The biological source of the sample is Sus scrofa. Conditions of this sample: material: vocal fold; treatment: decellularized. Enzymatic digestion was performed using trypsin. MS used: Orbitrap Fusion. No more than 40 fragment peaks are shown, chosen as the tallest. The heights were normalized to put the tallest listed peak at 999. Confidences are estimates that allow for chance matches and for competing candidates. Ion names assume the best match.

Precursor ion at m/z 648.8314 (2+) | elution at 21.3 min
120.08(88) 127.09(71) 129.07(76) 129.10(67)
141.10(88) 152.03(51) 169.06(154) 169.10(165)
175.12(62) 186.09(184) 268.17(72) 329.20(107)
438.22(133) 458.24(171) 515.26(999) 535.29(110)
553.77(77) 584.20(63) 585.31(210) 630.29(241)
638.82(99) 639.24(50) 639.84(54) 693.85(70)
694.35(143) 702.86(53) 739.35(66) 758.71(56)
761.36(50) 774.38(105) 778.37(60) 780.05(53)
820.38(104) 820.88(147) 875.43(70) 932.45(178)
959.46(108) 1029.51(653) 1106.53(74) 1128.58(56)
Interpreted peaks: y1 +R at 175.12, y5 at 535.29, y7 +QD at 778.37, y8 +P at 875.43, y8++ at 438.22, y9 +G at 932.45, y10 +P at 1029.51, y10++ at 515.26, y11 +V at 1128.58, b2 +AP at 169.10, b3 +V at 268.17, a2 at 141.10, p-H2O++ at 639.84
Candidate: APVPGPQDSVSSR (near certain)
Modified residues: none | Calculated monoisotopic mass: 1295.6470 Da | Share of listed intensity explained: 50% | Bond coverage: 7 of 12 | Protein's organism: Sus scrofa | Stretches of unproven order: A1-P2, Q7-D8, S9-S12